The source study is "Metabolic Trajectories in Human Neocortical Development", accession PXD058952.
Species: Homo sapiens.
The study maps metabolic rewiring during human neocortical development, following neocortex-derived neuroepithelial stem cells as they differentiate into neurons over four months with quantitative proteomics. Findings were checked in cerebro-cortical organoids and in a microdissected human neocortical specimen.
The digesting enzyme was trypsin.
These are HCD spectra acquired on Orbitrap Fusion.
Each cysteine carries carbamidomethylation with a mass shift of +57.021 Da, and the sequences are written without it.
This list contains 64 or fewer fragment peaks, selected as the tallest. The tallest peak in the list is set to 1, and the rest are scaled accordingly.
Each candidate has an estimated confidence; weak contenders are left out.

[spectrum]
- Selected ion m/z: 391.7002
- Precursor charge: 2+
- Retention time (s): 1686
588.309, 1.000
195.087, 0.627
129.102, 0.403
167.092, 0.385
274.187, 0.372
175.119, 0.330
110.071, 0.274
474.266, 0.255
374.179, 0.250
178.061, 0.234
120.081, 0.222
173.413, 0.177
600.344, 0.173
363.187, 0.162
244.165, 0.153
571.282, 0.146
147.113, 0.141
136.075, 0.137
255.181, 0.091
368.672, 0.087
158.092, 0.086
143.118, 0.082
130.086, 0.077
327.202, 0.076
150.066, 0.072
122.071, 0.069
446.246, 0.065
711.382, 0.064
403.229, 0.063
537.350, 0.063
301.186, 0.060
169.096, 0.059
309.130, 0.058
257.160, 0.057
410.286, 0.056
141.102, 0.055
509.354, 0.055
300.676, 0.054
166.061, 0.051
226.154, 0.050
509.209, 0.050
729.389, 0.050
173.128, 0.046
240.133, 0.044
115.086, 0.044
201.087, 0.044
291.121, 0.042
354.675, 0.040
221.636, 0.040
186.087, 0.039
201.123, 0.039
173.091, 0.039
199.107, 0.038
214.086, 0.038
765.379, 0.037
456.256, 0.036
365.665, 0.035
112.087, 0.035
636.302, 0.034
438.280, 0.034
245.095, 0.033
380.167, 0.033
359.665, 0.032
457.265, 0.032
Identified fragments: 175.119: y1; 274.187: y2; 403.229: y3; 474.266: y4; 588.309: y5; 363.187: y6^2+; 195.087: b2; 309.130: b3; 380.167: b4; 509.209: b5; 158.092: y1-NH3; 257.160: y2-NH3; 456.256: y4-H2O; 571.282: y5-NH3; 354.675: y6-NH3^2+; 291.121: b3-H2O; 167.092: a2; 173.091: int(AE-CO); 186.087: int(NA); 201.087: int(AE); 110.071: imm. H; 112.087: imm. R-NH3
Best match: GHNAEVR
Estimated confidence: 99%
Calculated mass: 781.3831 Da; Matched intensity: 53%; Backbone bonds with an ion: 6 of 6; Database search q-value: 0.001; Protein match: Heterogeneous nuclear ribonucleoproteins A2/B1 (HNRNPA2B1, P22626); Precursor neutral mass: 781.386 Da; Cleavage: one end was not made by the enzyme; Residues whose order the peaks leave open: none